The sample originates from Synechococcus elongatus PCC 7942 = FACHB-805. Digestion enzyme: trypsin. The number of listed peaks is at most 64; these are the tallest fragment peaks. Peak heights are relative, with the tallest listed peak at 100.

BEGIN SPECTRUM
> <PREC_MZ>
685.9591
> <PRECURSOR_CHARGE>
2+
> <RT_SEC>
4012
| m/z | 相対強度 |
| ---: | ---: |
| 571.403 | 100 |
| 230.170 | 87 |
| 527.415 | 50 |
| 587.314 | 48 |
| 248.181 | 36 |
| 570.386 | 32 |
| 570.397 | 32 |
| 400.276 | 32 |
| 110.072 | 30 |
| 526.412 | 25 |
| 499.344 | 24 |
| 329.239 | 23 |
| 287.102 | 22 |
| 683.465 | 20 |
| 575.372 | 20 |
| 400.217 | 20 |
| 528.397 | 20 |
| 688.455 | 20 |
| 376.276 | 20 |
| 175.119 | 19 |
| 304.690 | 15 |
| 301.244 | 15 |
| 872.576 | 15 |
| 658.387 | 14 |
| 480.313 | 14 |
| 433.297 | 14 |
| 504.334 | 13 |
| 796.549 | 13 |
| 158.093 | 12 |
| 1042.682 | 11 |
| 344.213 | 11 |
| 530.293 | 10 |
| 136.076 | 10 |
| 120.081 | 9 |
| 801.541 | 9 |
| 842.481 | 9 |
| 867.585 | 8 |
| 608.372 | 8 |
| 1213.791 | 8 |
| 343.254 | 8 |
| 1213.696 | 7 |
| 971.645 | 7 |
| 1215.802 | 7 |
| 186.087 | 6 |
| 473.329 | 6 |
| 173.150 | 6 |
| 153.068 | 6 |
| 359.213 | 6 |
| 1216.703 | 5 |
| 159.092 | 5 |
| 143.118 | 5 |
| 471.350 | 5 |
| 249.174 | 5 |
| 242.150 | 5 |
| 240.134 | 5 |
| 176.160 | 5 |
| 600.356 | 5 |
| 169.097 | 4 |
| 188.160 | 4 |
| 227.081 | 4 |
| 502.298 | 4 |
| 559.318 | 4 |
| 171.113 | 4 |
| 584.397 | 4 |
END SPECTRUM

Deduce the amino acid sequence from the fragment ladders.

From precursor m/z 685.9591 and charge 2+, the neutral mass comes to 1369.904 Da.

From a start of water plus a proton (19.018), the y ions read from the C-terminal end:
y1 376.276: +357.258 = K(+229.16)
y2 433.297: +57.021 = G
y3 504.334: +71.037 = A
y4 575.372: +71.038 = A
y5 688.455: +113.083 = L/I
y6 801.541: +113.086 = L/I
y7 872.576: +71.035 = A
y8 971.645: +99.069 = V
y9 1042.682: +71.037 = A
How far from the last y ion to MH+? 328.23 = V with the terminal +229.16

b-ion series, N-terminus onward, starting at 1.007 (a proton):
b1 329.239: +328.232 = V with the terminal +229.16
b2 400.276: +71.037 = A
b3 499.344: +99.068 = V
b4 570.386: +71.042 = A
b5 683.465: +113.079 = L/I
b6 796.549: +113.084 = L/I
b7 867.585: +71.036 = A
End of the b ladder to MH+ - H2O: 485.32 = a gap (could be K(+229.16) + Q, in either order)

Peptide: (+229.16)-VAVAILAAGK(+229.16) | calculated mass: 1369.906 Da. The ladders do not distinguish L from I.

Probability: 99%
Ions assigned: 230.170 intact tag | 242.150 AVA internal | 301.244 a1 | 329.239 b1 | 376.276 y1 | 400.276 b2 | 433.297 y2 | 471.350 a3 | 499.344 b3 | 504.334 y3 | 570.386 b4 | 575.372 y4 | 683.465 b5 | 688.455 y5 | 796.549 b6 | 801.541 y6 | 867.585 b7 | 872.576 y7 | 971.645 y8 | 1042.682 y9